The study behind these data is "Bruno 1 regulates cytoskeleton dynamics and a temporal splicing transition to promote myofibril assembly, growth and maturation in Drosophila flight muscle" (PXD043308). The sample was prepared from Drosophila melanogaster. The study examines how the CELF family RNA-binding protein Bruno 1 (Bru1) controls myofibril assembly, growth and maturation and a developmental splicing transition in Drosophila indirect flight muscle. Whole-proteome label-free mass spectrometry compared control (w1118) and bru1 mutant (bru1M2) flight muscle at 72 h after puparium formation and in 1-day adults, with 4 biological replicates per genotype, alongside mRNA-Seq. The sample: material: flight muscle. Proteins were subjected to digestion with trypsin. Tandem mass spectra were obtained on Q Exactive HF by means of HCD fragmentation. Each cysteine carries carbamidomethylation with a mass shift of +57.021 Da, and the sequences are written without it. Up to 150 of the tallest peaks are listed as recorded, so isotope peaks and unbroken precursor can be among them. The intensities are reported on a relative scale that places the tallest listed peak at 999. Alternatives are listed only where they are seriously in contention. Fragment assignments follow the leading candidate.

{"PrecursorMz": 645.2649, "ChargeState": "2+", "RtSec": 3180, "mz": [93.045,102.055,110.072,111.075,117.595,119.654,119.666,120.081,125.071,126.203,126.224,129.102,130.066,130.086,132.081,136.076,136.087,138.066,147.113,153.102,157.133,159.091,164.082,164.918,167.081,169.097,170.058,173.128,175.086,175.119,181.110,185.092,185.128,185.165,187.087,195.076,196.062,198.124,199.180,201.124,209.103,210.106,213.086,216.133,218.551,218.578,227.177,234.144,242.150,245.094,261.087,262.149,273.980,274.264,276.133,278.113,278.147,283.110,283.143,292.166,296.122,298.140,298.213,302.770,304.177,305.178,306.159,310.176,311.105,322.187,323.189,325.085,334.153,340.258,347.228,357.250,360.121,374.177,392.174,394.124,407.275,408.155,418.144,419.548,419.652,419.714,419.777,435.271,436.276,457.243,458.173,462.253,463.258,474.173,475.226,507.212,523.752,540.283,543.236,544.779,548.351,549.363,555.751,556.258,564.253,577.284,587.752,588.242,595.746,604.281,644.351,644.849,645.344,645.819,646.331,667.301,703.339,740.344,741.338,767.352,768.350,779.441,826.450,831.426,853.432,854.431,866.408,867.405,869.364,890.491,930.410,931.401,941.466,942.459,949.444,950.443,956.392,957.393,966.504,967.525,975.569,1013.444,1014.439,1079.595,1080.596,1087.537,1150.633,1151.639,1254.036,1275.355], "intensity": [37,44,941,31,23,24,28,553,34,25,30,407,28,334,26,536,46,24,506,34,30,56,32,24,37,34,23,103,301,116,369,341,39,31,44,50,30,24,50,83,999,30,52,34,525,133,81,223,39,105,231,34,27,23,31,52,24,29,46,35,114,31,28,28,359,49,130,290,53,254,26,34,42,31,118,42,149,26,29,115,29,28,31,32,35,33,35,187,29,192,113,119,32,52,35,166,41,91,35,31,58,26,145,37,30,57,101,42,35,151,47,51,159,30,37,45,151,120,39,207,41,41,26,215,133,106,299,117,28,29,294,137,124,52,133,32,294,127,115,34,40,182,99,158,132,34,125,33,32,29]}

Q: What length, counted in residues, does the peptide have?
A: It has 9 residues.

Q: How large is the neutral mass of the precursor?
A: Multiplying (m/z − 1.00728) by 2 gives a neutral mass of 1288.515 Da.

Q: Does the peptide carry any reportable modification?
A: Yes, report oxidation on M3 and oxidation on M6.

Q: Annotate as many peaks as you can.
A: 120.081 = imm F, 129.102 = y1-H2O, 130.086 = y1-NH3, 136.076 = imm Y, 147.113 = y1, 185.092 = a2, 195.076 = b2-H2O, 213.086 = b2, 292.166 = y2-H2O, 296.122 = b3-CH4SO, 310.176 = y2, 360.121 = b3, 457.243 = y3, 458.173 = int. YM[+15.9949]F, 474.173 = int. M[+15.9949]YY, 540.283 = y4-CH4SO, 555.751 = y8-CH4SO(2+), 556.258 = y8-CH4SO(2+) iso1, 587.752 = y8(2+), 604.281 = y4, 767.352 = y5, 768.350 = y5 iso1, 866.408 = y6-CH4SO, 867.405 = y6-CH4SO iso1, 930.410 = y6, 1013.444 = y7-CH4SO, 1014.439 = y7-CH4SO iso1

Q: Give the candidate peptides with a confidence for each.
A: DPM[+15.9949]YYM[+15.9949]FYK
Assignment confidence: secure
Close rivals: none found
Likely also present: HALIIYDDLSK (2+), giving 209.103 = b2, 234.144 = y2, 322.187 = b3, 347.228 = y3, 435.271 = b4, 462.253 = y4, 577.284 = y5, 740.344 = y6, 826.450 = b7, 853.432 = y7, 1079.595 = y9, 1150.633 = y10